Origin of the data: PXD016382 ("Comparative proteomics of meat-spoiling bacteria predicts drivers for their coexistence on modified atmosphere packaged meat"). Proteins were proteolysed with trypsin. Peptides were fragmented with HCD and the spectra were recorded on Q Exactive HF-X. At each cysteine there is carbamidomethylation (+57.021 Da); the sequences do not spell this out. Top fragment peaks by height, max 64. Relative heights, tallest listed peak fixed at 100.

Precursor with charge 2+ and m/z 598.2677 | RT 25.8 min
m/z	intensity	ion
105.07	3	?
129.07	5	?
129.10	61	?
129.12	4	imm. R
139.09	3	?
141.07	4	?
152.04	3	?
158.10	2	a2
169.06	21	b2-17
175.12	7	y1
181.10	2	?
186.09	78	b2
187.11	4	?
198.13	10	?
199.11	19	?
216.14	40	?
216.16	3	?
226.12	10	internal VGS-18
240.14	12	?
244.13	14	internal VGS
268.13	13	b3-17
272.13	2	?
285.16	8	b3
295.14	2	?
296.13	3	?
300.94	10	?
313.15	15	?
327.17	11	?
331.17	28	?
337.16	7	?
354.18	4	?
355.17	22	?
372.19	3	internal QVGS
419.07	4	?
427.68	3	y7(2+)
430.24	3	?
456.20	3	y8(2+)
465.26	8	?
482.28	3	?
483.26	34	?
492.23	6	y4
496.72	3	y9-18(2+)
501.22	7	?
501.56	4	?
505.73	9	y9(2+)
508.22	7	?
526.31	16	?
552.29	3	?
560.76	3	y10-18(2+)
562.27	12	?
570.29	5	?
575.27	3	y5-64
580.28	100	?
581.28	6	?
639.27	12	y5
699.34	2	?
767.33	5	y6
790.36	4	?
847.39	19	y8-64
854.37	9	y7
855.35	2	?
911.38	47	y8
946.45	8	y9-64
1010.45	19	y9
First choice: GQVGSQM(+15.99)GMER [0.65]; else GQVGSQMGM(+15.99)ER [0.25]
The doubt is over which residue is modified.
Source protein: Uridylate kinase (pyrH, A0A2R7ZZS6) | Residues: 60-70 | Precursor neutral mass: 1194.521 Da